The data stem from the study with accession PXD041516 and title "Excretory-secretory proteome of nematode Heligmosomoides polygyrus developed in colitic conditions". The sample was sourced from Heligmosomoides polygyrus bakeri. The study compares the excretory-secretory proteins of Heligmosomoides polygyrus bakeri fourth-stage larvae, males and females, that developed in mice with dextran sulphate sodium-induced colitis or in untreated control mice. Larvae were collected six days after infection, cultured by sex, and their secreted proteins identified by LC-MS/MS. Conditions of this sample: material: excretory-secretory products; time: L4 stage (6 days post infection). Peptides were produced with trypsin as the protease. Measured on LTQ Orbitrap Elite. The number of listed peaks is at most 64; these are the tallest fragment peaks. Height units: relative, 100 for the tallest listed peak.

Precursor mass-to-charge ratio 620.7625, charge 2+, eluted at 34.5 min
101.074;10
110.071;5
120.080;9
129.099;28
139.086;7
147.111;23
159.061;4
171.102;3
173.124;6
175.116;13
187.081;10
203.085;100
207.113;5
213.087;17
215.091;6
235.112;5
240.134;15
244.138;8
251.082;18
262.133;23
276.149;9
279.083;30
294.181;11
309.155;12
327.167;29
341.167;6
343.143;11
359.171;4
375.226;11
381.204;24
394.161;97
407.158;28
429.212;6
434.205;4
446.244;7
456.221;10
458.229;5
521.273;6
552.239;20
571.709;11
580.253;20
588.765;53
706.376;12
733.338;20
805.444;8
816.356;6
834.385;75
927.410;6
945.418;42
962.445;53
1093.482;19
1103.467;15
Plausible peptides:
  M[Oxidation]MQTENDLDK (confidence 0.90)
  MM[Oxidation]QTENDLDK (confidence 0.05)
These differ only in where the modification sits.
Modified residues: oxidation on M1
Chemical formula: C48H81N13O21S2
Precursor error: -0.6 ppm
Matched intensity: 34%
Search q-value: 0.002
Neutral mass: 1239.510 Da
Order not shown by the fragments: E5-D7, L8-D9
Fragment annotation under the best match: 834.385 [y7], 962.445 [y8], 588.765 [prec-CH4SO(2+)], 945.418 [y8-NH3], 279.083 [b2], 147.111 [y1], 733.338 [y6], 1093.482 [y9], 343.143 [b3-CH4SO], 375.226 [y3]